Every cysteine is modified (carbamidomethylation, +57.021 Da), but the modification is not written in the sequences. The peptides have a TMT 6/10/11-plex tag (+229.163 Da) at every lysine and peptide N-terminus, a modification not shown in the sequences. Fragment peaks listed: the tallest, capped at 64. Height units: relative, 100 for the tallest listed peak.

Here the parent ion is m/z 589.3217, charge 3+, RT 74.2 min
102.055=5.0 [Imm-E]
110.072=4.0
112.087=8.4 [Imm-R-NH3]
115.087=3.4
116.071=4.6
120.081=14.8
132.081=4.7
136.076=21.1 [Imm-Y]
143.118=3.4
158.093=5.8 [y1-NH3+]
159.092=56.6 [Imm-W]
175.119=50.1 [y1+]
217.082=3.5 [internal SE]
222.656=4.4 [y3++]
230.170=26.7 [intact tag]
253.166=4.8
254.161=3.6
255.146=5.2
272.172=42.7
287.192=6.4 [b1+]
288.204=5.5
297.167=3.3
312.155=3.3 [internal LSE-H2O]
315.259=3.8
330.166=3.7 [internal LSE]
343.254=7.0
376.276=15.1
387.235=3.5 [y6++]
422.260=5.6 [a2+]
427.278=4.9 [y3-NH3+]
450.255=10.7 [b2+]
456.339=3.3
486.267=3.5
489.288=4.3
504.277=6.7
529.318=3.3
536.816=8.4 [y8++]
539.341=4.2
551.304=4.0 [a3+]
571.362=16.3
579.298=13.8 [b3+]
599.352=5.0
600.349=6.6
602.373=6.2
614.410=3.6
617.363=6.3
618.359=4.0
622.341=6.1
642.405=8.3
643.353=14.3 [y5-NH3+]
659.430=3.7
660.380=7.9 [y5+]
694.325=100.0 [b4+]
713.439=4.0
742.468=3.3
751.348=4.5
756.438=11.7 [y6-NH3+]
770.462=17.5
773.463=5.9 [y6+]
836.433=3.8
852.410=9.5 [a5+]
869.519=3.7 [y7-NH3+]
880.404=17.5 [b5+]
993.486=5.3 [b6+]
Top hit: GYEDWLLSEIRR [0.99]
Molecular formula: C77[13C]4H125N20[15N]O23
Monoisotopic mass: 1764.9362 Da
Cleavages seen: 9 of 11
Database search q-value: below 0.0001
From protein: Alpha-actinin-3 (Actn3, O88990)
Protein positions: 390-401
Taxon: Mus musculus
Likely also present: LLDAQLATGGIVDPR/3 at m/z 590.01, with y2+ 272.172, b2+ 456.339, y4+ 486.267, b3+ 571.362, y5+ 599.352, b4+ 642.405, b5+ 770.462

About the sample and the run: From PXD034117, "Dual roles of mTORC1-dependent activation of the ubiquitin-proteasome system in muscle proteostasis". Sample: Mus musculus. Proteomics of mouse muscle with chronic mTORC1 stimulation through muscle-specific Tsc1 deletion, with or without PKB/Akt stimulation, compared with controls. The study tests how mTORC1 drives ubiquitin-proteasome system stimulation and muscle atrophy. Sample details: material: skeletal muscle. The digestion used trypsin. Instrument = Q Exactive HF.